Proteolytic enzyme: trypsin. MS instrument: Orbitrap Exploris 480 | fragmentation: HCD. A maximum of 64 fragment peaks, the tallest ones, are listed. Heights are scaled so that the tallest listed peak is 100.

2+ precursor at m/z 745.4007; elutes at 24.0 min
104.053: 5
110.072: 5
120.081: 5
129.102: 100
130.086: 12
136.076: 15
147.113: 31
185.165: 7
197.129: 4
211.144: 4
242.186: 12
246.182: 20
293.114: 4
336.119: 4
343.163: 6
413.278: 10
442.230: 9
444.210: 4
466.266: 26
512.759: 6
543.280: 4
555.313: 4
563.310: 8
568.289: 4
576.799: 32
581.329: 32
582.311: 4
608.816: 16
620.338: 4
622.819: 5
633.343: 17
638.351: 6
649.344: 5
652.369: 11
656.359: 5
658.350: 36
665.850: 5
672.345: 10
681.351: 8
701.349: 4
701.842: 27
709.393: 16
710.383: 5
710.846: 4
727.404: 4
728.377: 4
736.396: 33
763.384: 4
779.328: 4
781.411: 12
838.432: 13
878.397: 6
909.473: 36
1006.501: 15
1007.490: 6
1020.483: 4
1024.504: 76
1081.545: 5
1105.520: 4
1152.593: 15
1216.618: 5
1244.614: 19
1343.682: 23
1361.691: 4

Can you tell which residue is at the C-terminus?
Lysine, K.

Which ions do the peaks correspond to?
147.113 -> y1 +K, 246.182 -> y2 +V, 466.266 -> y4 +GY, 709.393 -> y6 +KD, 838.432 -> y7 +E, 909.473 -> y8 +A, 1024.504 -> y9 +D, 1152.593 -> y10 +K, 576.799 -> y10(2+), 633.343 -> y11(2+) +L, 581.329 -> b5, 652.369 -> b6 +A, 781.411 -> b7 +E, 1081.545 -> b10 +KDG, 1244.614 -> b11 +Y, 622.819 -> b11(2+), 1343.682 -> b12 +V, 672.345 -> b12(2+), 129.102 -> y1-18, 130.086 -> y1-17, 568.289 -> y10-17(2+), 563.310 -> b5-18, 1007.490 -> b9-17, 197.129 -> a2, 1216.618 -> a11, 736.396 -> precursor-18(2+), 242.186 -> internal LK, 336.119 -> internal DGY, 444.210 -> internal KDAE, 136.076 -> immonium Y

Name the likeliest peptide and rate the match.
(pyro)-QLLKDAEKDGYVK (almost certain)

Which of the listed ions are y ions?
y1, y2, y4, y6, y7, y8, y9, y10 and y11.

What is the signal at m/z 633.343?
mz=633.343; ion=y11(2+); description=the last 11 residues (LKDAEKDGYVK), charge 2+